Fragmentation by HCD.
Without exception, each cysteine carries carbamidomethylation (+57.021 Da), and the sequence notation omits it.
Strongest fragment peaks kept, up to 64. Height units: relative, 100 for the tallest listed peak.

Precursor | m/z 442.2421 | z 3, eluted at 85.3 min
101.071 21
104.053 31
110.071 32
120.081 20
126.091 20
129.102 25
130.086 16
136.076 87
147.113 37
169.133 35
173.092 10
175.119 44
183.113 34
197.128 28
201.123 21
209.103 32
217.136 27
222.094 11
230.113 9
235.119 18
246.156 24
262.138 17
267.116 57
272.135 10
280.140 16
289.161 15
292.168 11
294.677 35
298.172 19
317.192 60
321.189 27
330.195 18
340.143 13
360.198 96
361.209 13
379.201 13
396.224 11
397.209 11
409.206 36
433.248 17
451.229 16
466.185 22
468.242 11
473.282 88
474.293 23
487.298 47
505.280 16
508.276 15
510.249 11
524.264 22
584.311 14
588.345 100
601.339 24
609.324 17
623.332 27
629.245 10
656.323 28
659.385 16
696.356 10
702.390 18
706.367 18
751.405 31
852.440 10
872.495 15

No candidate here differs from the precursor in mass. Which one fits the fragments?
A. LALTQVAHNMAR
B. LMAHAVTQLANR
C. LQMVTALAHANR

It's B: LMAHAVTQLANR.

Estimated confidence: 0.99
Fragment matches: y1 (175.119), y2 (289.161), y3 (360.198), y4 (473.282), y5 (601.339), y6 (702.390), y8 (872.495), y9++ (505.280), b5 (524.264), b6 (623.332), b8 (852.440), y2-NH3 (272.135), y5-NH3 (584.311), b7-H2O (706.367), a2 (217.136), int. AHA (280.140), int. MAH (340.143), Q immonium (101.071), M immonium (104.053), H immonium (110.071)